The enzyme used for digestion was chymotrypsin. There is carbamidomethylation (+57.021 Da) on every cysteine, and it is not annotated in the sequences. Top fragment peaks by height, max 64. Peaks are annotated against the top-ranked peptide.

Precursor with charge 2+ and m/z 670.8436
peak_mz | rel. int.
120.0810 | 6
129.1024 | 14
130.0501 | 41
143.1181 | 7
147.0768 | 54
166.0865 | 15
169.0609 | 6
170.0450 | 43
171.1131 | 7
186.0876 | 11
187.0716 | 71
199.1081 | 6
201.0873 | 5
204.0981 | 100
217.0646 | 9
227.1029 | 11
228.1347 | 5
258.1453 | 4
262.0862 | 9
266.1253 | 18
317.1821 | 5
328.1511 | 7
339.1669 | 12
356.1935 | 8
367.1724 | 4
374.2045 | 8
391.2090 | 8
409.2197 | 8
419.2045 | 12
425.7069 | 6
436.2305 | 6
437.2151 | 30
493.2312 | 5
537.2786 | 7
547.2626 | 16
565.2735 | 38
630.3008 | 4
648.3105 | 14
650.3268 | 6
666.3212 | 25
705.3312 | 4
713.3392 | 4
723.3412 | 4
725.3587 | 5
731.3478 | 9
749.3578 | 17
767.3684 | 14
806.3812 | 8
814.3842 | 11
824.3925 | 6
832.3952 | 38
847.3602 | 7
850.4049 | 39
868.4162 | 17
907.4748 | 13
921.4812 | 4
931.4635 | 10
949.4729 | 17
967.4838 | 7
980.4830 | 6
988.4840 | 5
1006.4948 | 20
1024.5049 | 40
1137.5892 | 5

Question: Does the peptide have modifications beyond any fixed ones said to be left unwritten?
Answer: No reportable modification.

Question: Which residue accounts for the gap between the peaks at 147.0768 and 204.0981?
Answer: A difference of 57.0213 is observed; it matches glycine (G), residue mass 57.0215.

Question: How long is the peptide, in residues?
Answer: The peptide is 13 residues long.

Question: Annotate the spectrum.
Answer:
* 147.0768 = y1
* 204.0981 = y2
* 317.1821 = y3
* 374.2045 = y4
* 201.0873 = b2
* 437.2151 = b4
* 565.2735 = b5
* 666.3212 = b6
* 767.3684 = b7
* 868.4162 = b8
* 967.4838 = b9
* 1024.5049 = b10
* 1137.5892 = b11
* 130.0501 = y1-NH3
* 186.0876 = y2-H2O
* 187.0716 = y2-NH3
* 356.1935 = y4-H2O
* 419.2045 = b4-H2O
* 547.2626 = b5-H2O
* 648.3105 = b6-H2O
* 749.3578 = b7-H2O
* 850.4049 = b8-H2O
* 425.7069 = b8-H2O 2+
* 949.4729 = b9-H2O
* 1006.4948 = b10-H2O
* 409.2197 = a4
* 537.2786 = a5
* 143.1181 = int(AV-CO)
* 171.1131 = int(AV)
* 228.1347 = int(GLG)
* 258.1453 = int(TVG)
* 266.1253 = int(HQ)
* 367.1724 = int(HQT)
* 436.2305 = int(AVHQ)

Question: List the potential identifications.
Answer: EAVHQTTTVGLGQ 99%

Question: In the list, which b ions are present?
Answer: b2, b4, b5, b6, b7, b8, b9, b10 and b11.

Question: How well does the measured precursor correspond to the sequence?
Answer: Calculation gives m/z 670.8439, hence an error of -0.4 ppm.